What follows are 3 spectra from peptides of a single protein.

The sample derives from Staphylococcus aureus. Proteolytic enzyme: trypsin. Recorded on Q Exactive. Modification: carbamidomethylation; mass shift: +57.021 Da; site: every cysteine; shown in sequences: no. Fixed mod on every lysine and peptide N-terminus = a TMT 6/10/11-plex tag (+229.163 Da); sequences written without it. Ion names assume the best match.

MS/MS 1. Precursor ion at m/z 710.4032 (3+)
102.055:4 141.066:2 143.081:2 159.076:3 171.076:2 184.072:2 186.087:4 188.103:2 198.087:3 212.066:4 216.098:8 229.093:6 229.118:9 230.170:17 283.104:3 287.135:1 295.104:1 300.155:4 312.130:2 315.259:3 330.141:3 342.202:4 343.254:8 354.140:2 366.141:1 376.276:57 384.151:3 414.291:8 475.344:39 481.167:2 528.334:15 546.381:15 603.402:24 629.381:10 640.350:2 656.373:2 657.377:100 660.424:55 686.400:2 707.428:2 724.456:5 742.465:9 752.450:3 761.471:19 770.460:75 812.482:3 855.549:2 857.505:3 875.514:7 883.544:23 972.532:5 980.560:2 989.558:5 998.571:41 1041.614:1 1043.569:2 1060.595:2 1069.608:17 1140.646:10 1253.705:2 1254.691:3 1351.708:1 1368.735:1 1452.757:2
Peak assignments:
- 376.276: y1
- 475.344: y2
- 546.381: y3
- 603.402: y4
- 660.424: y5
- 761.471: y6
- 875.514: y7
- 989.558: y8
- 1060.595: y9
- 343.254: b1
- 414.291: b2
- 528.334: b3
- 657.377: b4
- 770.460: b5
- 883.544: b6
- 998.571: b7
- 1069.608: b8
- 1140.646: b9
- 1254.691: b10
- 1368.735: b11
- 857.505: y7-H2O
- 972.532: y8-NH3
- 1043.569: y9-NH3
- 640.350: b4-NH3
- 752.450: b5-H2O
- 980.560: b7-H2O
- 1351.708: b11-NH3
- 1452.757: b12-NH3
- 315.259: a1
- 629.381: a4
- 742.465: a5
- 855.549: a6
- 1041.614: a8
- 141.066: TG-H2O internal
- 143.081: AA internal
- 159.076: TG internal
- 186.087: AN internal
- 188.103: NT-CO internal
- 198.087: NT-H2O internal
- 216.098: NT internal
- 229.093: NN internal
- 229.118: LD internal
- 287.135: TGGA internal
- 300.155: LDA internal
- 312.130: NNT-H2O internal
- 330.141: NNT internal
- 342.202: ILD internal
- 102.055: immonium E
- 230.170: whole tag
Interpretation: LANEILDAANNTGGAVK
Certainty: very high
Other contenders: none found

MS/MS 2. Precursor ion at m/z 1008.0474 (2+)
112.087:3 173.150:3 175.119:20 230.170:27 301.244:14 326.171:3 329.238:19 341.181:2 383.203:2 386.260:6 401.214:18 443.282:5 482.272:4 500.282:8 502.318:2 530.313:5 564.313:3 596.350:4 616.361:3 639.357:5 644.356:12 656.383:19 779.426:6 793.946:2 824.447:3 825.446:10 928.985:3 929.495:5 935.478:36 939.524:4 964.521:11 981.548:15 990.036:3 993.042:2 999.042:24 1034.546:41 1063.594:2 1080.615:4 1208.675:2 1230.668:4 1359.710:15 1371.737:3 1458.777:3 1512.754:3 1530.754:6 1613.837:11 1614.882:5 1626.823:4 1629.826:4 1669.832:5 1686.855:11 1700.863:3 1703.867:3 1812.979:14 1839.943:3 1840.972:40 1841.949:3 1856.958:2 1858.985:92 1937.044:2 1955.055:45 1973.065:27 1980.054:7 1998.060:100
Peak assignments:
- 175.119: y1
- 401.214: y3
- 656.383: y5
- 981.548: y8
- 1080.615: y9
- 1208.675: y10
- 1371.737: y11
- 1629.826: y14
- 1686.855: y15
- 329.238: b1
- 386.260: b2
- 443.282: b3
- 530.313: b4
- 644.356: b5
- 935.478: b7
- 1034.546: b8
- 1230.668: b10
- 1359.710: b11
- 1458.777: b12
- 1614.882: b13
- 1840.972: b15
- 383.203: y3-H2O
- 639.357: y5-NH3
- 964.521: y8-NH3
- 482.272: y8-H2O++
- 1063.594: y9-NH3
- 1669.832: y15-NH3
- 301.244: a1
- 502.318: a4
- 616.361: a5
- 1812.979: a15
- 999.042: precursor-H2O++
- 326.171: PVE internal
- 112.087: immonium R-NH3
- 230.170: whole tag
Interpretation: VGGSNYQVPVEVRPER
Certainty: very high
Other contenders: none found

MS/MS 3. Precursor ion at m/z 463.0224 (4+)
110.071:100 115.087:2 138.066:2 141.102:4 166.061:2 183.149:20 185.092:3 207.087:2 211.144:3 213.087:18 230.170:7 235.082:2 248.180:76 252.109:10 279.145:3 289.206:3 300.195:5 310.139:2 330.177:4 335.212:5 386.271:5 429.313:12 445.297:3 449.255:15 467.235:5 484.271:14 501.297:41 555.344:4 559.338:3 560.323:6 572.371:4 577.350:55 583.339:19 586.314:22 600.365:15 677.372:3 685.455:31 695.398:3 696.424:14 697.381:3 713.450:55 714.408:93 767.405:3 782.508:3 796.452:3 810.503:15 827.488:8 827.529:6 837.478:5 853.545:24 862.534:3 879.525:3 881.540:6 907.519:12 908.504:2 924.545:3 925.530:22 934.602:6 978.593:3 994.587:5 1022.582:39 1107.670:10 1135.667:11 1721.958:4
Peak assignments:
- 577.350: y3
- 714.408: y4
- 827.488: y5
- 924.545: y6
- 386.271: b1
- 501.297: b2
- 600.365: b3
- 713.450: b4
- 810.503: b5
- 925.530: b6
- 1022.582: b7
- 1135.667: b8
- 445.297: y2-H2O
- 559.338: y3-H2O
- 560.323: y3-NH3
- 697.381: y4-NH3
- 484.271: b2-NH3
- 583.339: b3-NH3
- 696.424: b4-NH3
- 907.519: b6-H2O
- 908.504: b6-NH3
- 572.371: a3
- 685.455: a4
- 782.508: a5
- 994.587: a7
- 1107.670: a8
- 183.149: LP-CO internal
- 185.092: PD-CO internal
- 211.144: LP internal
- 213.087: PD internal
- 252.109: HN internal
- 310.139: PDP internal
- 110.071: immonium H
- 230.170: whole tag
Interpretation: RDVLPDPIHNSK
Certainty: very high
Other contenders: none found

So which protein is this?
Small ribosomal subunit protein uS7 (rpsG, P66615).

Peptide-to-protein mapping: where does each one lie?
RDVLPDPIHNSK (10-21), VGGSNYQVPVEVRPER (80-95), LANEILDAANNTGGAVK (120-136).

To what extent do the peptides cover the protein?
Residues covered: 45; residues in the protein: 156; coverage: 29%.